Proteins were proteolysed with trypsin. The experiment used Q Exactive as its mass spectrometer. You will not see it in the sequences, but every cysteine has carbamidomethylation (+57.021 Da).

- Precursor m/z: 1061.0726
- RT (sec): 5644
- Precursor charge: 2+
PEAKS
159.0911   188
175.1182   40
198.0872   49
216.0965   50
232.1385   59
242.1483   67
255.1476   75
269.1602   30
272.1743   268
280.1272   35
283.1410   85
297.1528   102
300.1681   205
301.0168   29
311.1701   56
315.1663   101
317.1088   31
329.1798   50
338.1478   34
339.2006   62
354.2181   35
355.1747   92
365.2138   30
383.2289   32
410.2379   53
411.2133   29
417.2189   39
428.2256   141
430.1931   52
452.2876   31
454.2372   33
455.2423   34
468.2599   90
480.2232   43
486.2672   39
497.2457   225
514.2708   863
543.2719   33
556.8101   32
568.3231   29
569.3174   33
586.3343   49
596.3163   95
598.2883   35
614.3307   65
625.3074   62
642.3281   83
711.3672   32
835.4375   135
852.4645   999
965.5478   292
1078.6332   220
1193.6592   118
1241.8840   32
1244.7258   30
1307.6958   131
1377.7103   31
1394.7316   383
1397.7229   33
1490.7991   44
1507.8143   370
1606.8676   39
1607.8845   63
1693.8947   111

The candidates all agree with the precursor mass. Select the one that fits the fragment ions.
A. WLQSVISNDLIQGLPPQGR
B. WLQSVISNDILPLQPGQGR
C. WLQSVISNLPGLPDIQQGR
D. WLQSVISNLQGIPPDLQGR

Answer: B
Matches (b and y ions) = 15 for A, 17 for B, 11 for C and 11 for D.

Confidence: 0.99
Marked peaks:
Imm-W	159.0911
y1	175.1182
internal-QS-H2O	198.0872
internal-QS	216.0965
y2	232.1385
internal-LQ	242.1483
a2	272.1743
internal-QPG	283.1410
internal-QSV-H2O	297.1528
b2	300.1681
internal-LQS-H2O	311.1701
internal-QSV	315.1663
internal-SND	317.1088
internal-LQS	329.1798
internal-PLQ	339.2006
y4	417.2189
b3	428.2256
internal-ISND	430.1931
internal-LPLQ	452.2876
b4-H2O	497.2457
y5	514.2708
a5	586.3343
b5-H2O	596.3163
b5	614.3307
y6-NH3	625.3074
y6	642.3281
y8-NH3	835.4375
y8	852.4645
y9	965.5478
y10	1078.6332
y11	1193.6592
y12	1307.6958
y13-NH3	1377.7103
y13	1394.7316
y14-NH3	1490.7991
y14	1507.8143
y15	1606.8676
b14	1607.8845